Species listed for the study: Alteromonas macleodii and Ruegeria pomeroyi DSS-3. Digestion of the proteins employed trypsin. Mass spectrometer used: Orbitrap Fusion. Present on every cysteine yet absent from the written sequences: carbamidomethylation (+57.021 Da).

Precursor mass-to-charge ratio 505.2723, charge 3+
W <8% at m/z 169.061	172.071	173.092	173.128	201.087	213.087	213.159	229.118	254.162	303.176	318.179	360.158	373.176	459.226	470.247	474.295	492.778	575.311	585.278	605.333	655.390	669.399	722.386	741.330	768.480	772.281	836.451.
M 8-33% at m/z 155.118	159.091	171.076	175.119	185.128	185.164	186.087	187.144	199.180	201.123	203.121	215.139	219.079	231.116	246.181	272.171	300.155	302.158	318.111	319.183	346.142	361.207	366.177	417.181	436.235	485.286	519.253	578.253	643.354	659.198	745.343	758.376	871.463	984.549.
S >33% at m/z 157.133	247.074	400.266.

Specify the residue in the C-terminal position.
Lysine (K)

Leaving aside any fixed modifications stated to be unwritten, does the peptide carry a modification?
No, there is none to report.

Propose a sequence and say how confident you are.
LADMVILDQDPRK
Match probability: 99%

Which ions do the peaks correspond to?
157.133 a2 | 185.128 b2 | 300.155 b3 | 318.111 ADM internal | 346.142 DMV internal | 400.266 y3 | 417.181 ADMV internal | 436.235 y7^2 | 459.226 DMVI internal | 492.778 y8^2 | 643.354 b6 | 758.376 y6 | 871.463 b8 | 984.549 y8

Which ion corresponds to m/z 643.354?
You are looking at b6 at m/z 643.354, which corresponds to the first 6 residues (LADMVI), charge 1+.